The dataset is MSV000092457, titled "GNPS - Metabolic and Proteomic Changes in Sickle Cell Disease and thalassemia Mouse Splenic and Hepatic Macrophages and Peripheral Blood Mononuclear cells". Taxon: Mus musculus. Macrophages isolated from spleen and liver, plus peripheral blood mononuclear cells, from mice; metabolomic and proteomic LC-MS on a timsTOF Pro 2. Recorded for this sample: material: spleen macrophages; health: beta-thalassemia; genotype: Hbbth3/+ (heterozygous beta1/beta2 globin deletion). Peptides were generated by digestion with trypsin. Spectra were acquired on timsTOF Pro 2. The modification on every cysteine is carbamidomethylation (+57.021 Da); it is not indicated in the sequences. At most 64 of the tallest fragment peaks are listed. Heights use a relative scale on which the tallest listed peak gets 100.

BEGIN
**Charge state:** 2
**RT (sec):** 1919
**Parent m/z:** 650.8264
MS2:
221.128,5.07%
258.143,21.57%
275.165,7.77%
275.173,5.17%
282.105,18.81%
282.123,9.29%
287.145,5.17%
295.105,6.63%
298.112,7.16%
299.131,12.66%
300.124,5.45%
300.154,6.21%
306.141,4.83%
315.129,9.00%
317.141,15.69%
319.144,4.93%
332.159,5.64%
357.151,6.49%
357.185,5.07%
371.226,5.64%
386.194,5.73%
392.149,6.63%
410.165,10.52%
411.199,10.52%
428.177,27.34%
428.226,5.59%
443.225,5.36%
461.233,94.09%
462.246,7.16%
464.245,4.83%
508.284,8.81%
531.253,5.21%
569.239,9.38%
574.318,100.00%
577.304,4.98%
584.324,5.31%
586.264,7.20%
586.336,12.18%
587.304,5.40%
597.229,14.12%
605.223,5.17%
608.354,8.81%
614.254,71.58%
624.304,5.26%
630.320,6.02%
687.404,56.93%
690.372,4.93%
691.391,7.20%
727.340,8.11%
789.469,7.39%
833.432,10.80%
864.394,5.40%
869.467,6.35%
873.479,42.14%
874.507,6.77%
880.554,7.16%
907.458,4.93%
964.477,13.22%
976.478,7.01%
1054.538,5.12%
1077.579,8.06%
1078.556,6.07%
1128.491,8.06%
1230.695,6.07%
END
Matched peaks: 258.143 -> y(2)-NH3+, 275.173 -> y(2)+, 282.105 -> b(3)-H2O+, 300.154 -> int LGE, 315.129 -> int GEQ, 410.165 -> b(4)-H2O+, 428.177 -> b(4)+, 428.226 -> int QWL, 443.225 -> y(4)-H2O+, 461.233 -> y(4)+, 574.318 -> y(5)+, 586.264 -> a(5)+, 597.229 -> b(5)-NH3+, 614.254 -> b(5)+, 687.404 -> y(6)+, 727.340 -> b(6)+, 873.479 -> y(7)+
Peptide candidates:
1. [-17.0265]-QTSQWLLGEQK 99%
Mods: cyclisation to pyroglutamate on the N-terminus | Formula: C58H89N15O19 | Calculated mass: 1299.6459 Da | Error: -5.9 ppm | Matched intensity: 60% | Bond coverage: 5 of 10 | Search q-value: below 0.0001 | From protein: Hemogen (Hemgn, Q9ERZ0) | Location: 51-61 | Observed mass: 1299.638 Da | Stretches of unproven order: Q1-Q4, G8-E9, Q10-K11